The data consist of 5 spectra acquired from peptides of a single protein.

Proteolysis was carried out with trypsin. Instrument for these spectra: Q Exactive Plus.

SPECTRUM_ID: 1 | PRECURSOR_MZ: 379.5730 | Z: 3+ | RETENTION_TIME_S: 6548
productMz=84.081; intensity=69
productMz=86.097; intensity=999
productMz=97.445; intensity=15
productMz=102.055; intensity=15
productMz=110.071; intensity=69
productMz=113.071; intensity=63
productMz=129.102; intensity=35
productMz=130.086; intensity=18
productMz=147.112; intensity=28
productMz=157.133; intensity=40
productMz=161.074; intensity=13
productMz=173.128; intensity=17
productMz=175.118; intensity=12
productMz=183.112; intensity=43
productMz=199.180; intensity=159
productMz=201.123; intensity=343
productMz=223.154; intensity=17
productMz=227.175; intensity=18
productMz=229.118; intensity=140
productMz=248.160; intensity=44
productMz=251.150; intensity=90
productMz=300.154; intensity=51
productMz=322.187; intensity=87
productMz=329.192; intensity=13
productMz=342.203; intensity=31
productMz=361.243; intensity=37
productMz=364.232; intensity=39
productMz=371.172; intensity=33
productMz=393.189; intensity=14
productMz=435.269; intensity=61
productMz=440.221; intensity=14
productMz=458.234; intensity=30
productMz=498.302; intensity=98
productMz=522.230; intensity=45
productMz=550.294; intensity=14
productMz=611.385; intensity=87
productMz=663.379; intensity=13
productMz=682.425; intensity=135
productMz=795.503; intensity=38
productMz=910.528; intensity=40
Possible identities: {"LLDLAIHITK": 0.99}
Fragment ions: 147.11 is y1 | 248.16 is y2 | 361.24 is y3 | 498.30 is y4 | 611.39 is y5 | 682.43 is y6 | 795.50 is y7 | 910.53 is y8 | 227.18 is b2 | 342.20 is b3 | 129.10 is y1-H2O | 130.09 is y1-NH3 | 199.18 is a2 | 201.12 is internal LD-CO | 223.15 is internal IH-CO | 229.12 is internal LD | 251.15 is internal IH | 300.15 is internal DLA | 322.19 is internal AIH | 364.23 is internal IHI | 435.27 is internal LAIH | 84.08 is immonium K-NH3 | 86.10 is immonium L/I | 110.07 is immonium H

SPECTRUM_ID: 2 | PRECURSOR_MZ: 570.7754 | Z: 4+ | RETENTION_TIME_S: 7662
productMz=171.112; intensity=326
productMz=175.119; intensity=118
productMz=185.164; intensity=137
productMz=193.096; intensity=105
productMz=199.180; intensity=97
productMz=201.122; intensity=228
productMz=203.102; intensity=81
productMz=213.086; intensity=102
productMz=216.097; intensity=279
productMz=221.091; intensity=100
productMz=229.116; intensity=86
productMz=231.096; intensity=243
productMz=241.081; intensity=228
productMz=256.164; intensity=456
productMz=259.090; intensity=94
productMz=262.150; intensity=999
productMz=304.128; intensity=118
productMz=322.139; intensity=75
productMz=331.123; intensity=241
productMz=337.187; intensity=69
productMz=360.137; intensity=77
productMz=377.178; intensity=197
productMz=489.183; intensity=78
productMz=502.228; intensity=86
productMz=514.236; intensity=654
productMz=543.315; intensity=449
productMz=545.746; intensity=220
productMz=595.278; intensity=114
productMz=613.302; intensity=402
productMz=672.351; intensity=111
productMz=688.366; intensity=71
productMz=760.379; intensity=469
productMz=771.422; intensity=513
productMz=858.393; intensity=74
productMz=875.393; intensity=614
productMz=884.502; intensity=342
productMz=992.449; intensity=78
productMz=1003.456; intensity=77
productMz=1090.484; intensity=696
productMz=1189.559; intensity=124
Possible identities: {"GILGYTEEEVVSQDFVHDSR": 0.99}
Fragment ions: 175.12 is y1 | 262.15 is y2 | 377.18 is y3 | 514.24 is y4 | 613.30 is y5 | 760.38 is y6 | 875.39 is y7 | 1003.46 is y8 | 502.23 is y8++ | 1090.48 is y9 | 545.75 is y9++ | 1189.56 is y10 | 595.28 is y10++ | 171.11 is b2 | 992.45 is b9 | 193.10 is internal GY-CO | 201.12 is internal EV-CO | 203.10 is internal TE-CO | 213.09 is internal TE-H2O | 216.10 is internal SQ | 221.09 is internal GY | 229.12 is internal EV | 231.10 is internal TE | 241.08 is internal EE-H2O | 259.09 is internal EE | 304.13 is internal GYT-H2O | 322.14 is internal GYT | 331.12 is internal SQD | 360.14 is internal TEE | 489.18 is internal TEEE

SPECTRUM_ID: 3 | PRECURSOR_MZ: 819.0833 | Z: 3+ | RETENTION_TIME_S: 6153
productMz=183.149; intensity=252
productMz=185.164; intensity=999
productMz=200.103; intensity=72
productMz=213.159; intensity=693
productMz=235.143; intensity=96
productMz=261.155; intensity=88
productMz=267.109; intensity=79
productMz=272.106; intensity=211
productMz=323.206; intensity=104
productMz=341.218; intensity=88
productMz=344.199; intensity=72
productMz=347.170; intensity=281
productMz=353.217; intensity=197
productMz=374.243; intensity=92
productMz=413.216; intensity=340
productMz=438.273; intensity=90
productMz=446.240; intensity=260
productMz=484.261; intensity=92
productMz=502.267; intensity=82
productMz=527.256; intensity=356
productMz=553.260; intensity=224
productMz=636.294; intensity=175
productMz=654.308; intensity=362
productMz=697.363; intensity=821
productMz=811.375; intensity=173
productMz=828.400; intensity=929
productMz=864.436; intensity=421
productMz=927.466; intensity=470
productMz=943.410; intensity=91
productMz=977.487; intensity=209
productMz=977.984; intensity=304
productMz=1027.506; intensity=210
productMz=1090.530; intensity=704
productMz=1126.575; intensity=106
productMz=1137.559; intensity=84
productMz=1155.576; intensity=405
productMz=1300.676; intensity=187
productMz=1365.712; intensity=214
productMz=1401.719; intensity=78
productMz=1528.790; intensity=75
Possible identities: {"VIMSAPPKDDTPIYVMGINHEK": 0.99}
Fragment ions: 413.22 is y3 | 527.26 is y4 | 697.36 is y6 | 828.40 is y7 | 927.47 is y8 | 1090.53 is y9 | 1300.68 is y11 | 1401.72 is y12 | 977.49 is y17++ | 213.16 is b2 | 344.20 is b3 | 502.27 is b5 | 1155.58 is b11 | 1365.71 is b13 | 811.38 is y7-NH3 | 484.26 is b5-H2O | 1137.56 is b11-H2O | 185.16 is a2 | 267.11 is internal HE | 323.21 is internal PPK | 553.26 is internal PPKDD | 654.31 is internal PPKDDT | 977.98 is y17++ isotope

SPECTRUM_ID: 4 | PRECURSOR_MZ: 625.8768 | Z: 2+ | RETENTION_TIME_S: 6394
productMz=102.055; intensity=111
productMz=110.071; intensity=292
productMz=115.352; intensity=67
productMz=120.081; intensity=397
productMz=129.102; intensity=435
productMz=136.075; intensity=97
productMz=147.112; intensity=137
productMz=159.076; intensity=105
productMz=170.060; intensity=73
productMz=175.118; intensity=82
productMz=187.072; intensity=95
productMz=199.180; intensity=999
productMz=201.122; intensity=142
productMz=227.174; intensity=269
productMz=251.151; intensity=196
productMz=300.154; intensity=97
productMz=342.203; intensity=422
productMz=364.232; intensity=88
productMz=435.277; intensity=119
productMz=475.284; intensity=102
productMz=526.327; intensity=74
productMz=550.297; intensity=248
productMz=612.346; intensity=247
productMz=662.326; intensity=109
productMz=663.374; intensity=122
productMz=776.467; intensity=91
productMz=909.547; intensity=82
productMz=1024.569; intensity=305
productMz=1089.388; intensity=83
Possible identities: {"LLDLAIHITKN": 0.99}
Fragment ions: 475.28 is y4 | 612.35 is y5 | 909.55 is y8 | 1024.57 is y9 | 227.17 is b2 | 342.20 is b3 | 526.33 is b5 | 776.47 is b7 | 199.18 is a2 | 251.15 is internal IH | 300.15 is internal DLA | 364.23 is internal IHI | 110.07 is immonium H

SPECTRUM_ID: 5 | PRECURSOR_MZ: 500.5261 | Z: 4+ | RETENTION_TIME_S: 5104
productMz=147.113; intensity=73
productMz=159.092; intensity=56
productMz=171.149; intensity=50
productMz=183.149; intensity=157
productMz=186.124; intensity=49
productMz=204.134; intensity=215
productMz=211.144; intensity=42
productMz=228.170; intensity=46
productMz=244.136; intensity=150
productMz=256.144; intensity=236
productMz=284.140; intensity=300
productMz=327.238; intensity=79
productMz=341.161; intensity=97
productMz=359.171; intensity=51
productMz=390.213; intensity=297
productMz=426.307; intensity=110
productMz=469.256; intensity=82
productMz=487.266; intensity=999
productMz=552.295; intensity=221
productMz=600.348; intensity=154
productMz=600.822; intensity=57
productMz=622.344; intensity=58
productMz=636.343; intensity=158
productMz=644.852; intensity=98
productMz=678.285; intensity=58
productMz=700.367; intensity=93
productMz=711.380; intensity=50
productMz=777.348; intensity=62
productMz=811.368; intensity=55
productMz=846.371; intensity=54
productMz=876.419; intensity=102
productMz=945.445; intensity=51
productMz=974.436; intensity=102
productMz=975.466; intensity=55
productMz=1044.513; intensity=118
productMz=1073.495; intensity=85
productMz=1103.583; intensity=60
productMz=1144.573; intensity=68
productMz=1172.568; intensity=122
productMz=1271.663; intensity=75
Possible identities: {"KVVVYNERDPAQIPWGK": 0.99}
Fragment ions: 147.11 is y1 | 204.13 is y2 | 390.21 is y3 | 487.27 is y4 | 244.14 is y4++ | 600.35 is y5 | 228.17 is b2 | 327.24 is b3 | 426.31 is b4 | 1103.58 is b9 | 552.30 is b9++ | 600.82 is b10++ | 1271.66 is b11 | 636.34 is b11++ | 700.37 is b12++ | 186.12 is y2-H2O | 469.26 is y4-H2O | 711.38 is y6-NH3 | 211.14 is b2-NH3 | 256.14 is internal PW-CO | 284.14 is internal PW | 341.16 is internal PWG | 159.09 is immonium W

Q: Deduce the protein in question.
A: Glyceraldehyde-3-phosphate dehydrogenase (PBANKA_1326400, A0A509AQ04).

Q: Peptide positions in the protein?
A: KVVVYNERDPAQIPWGK (73-89), VIMSAPPKDDTPIYVMGINHEK (119-140), GILGYTEEEVVSQDFVHDSR (275-294), LLDLAIHITK (327-336), LLDLAIHITKN (327-337).

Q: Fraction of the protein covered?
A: Covered residues: 70/337 (21%).